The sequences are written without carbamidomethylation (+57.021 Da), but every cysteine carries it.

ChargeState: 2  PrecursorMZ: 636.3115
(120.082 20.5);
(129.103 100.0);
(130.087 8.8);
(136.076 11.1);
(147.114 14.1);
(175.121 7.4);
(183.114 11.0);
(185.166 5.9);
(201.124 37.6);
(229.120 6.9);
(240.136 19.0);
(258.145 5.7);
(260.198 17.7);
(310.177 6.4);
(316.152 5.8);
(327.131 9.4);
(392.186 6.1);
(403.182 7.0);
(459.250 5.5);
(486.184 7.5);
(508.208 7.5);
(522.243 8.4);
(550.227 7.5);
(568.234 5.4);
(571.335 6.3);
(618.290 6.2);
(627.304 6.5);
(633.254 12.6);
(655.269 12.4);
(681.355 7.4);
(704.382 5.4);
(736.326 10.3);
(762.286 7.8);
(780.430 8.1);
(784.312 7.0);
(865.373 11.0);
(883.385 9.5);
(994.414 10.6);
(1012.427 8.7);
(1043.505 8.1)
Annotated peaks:
mz,ion
260.198,y2
704.382,y6
1043.505,y9
229.120,b2
316.152,b3
568.234,b5
655.269,b6
883.385,b8
1012.427,b9
550.227,b5-H2O
736.326,b7-H2O
865.373,b8-H2O
994.414,b9-H2O
201.124,a2
627.304,precursor-H2O++
Rank 1: EVSDHSVEEKL - very high
Modifications: none
Calculated monoisotopic mass: 1270.6041 Da
Bonds covered: 6 of 10
Organism: Arabidopsis thaliana
Precursor neutral mass: 1270.608 Da
Peptide ends: one end was not made by the enzyme

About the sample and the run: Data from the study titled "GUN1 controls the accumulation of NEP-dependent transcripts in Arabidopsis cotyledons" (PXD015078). Biological source: Arabidopsis thaliana. Sample conditions: strain: Col-0; genotype: wild type; material: seedlings (cotyledons); treatment: none (no lincomycin); time: 6 days after sowing; extract: soluble protein fraction. Proteins were proteolysed with trypsin. Analysis was carried out on Q Exactive.